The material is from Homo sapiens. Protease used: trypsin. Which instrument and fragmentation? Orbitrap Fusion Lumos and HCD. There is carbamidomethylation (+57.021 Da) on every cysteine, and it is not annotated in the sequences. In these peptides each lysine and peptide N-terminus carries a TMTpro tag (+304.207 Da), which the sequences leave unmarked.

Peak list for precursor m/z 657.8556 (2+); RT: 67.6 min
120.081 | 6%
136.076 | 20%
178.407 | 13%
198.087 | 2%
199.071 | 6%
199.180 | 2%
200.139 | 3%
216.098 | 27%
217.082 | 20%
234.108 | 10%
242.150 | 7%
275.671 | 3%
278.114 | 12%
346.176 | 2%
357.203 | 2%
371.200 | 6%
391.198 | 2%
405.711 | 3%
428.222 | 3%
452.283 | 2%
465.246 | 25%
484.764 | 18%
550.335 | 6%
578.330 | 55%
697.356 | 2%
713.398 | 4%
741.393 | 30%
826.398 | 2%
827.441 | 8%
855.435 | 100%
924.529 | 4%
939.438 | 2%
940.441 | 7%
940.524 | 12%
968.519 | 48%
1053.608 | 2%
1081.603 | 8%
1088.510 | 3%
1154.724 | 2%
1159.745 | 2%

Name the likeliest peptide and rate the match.
* CIYNLLQS (prob. 0.99)

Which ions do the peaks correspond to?
b4 = 855.435; b2 = 578.330; b5 = 968.519; b3 = 741.393; y2-18 = 216.098; b1 = 465.246; Y immonium = 136.076; y2-17 = 217.082; internal YN = 278.114; a5 = 940.524; y2 = 234.108; b6 = 1081.603; a4 = 827.441; internal LQ = 242.150; a2 = 550.335; a3 = 713.398; internal IYN = 391.198; a6 = 1053.608

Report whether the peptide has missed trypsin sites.
No missed cleavages.

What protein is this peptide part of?
Coatomer subunit beta (COPB1, P53618), residues 248 to 255.

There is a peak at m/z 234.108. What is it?
Identity of m/z 234.108: y2 - the last 2 residues (QS), charge 1+.

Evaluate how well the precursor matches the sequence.
By calculation the m/z is 657.8560, which means an error of -0.6 ppm.